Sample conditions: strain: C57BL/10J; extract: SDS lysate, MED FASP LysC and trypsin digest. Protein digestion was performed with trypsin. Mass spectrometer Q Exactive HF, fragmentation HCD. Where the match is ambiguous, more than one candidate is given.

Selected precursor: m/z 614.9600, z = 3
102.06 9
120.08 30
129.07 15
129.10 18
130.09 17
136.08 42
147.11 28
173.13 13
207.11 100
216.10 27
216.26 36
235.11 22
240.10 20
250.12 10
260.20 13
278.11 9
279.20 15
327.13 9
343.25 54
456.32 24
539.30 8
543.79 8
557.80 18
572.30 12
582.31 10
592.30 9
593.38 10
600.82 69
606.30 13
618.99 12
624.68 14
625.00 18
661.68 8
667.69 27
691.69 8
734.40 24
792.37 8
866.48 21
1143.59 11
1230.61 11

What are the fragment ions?
y1 +K 147.11, y2 +I 260.20, y4 +PV 456.32, y5 +H 593.38, y8 +SAD 866.48, y10^2 +GY 543.79, y11 +G 1143.59, y11^2 572.30, y12 +S 1230.61, b2 +SF 235.11, y1-H2O 129.10, y1-NH3 130.09, a2 207.11, int. TN 216.10, int. NY-CO 250.12, int. NY 278.11, imm(F) 120.08, imm(Y) 136.08

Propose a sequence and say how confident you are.
SFTNYSGGYSADHPVIK - 99%

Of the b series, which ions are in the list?
b2.

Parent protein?
Ubiquitin-protein ligase E3C (Ube3c, Q80U95), residues 978 to 994.

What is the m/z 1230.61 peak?
The peak at m/z 1230.61 is assigned to y12, which represents the last 12 residues (SGGYSADHPVIK), charge 1+.